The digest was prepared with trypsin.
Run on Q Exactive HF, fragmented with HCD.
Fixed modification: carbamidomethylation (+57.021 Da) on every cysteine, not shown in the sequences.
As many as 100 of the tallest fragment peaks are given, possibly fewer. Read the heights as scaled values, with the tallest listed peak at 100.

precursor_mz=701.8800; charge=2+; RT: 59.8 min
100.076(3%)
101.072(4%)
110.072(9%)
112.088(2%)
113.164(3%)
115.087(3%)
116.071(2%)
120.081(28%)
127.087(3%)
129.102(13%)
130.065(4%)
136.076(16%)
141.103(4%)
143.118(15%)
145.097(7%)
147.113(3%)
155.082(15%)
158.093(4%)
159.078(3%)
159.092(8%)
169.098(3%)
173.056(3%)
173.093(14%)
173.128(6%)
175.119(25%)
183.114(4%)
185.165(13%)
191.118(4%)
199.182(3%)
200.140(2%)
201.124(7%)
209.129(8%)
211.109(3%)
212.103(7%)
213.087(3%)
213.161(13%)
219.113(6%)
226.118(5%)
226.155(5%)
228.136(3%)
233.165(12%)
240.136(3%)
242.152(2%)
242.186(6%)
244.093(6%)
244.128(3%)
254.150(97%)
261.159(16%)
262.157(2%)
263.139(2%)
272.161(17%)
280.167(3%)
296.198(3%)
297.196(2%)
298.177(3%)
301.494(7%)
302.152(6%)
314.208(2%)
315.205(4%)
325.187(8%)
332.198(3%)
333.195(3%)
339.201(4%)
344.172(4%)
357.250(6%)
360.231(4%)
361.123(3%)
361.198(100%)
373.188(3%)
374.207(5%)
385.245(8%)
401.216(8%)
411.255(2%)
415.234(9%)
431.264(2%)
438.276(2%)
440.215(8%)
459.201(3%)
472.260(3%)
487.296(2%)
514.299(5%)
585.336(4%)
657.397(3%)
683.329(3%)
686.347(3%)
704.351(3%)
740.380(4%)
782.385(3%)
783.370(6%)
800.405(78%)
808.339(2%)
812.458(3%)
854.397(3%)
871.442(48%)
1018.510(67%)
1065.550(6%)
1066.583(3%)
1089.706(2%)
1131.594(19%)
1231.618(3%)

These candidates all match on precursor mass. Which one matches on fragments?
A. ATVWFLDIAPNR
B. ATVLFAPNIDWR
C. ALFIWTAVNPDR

B (ATVLFAPNIDWR).

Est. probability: 0.99
Annotation: 175.12 -> y1 | 361.20 -> y2 | 800.41 -> y6 | 871.44 -> y7 | 1018.51 -> y8 | 1131.59 -> y9 | 173.09 -> b2 | 272.16 -> b3 | 385.25 -> b4 | 158.09 -> y1-17 | 344.17 -> y2-17 | 459.20 -> y3-17 | 155.08 -> b2-18 | 254.15 -> b3-18 | 514.30 -> b5-18 | 585.34 -> b6-18 | 145.10 -> a2 | 357.25 -> a4 | 141.10 -> internal-AP-28 | 169.10 -> internal-AP | 173.13 -> internal-TV-28 | 183.11 -> internal-TV-18 | 185.17 -> internal-VL-28 | 191.12 -> internal-FA-28 | 200.14 -> internal-NI-28 | 201.12 -> internal-TV | 212.10 -> internal-PN | 213.16 -> internal-VL | 219.11 -> internal-FA | 228.14 -> internal-NI | 233.17 -> internal-LF-28 | 261.16 -> internal-LF | 296.20 -> internal-TVL-18 | 314.21 -> internal-TVL | 325.19 -> internal-PNI | 332.20 -> internal-LFA | 360.23 -> internal-VLF | 431.26 -> internal-VLFA | 440.22 -> internal-PNID | 112.09 -> imm(R-17) | 120.08 -> imm(F) | 159.09 -> imm(W)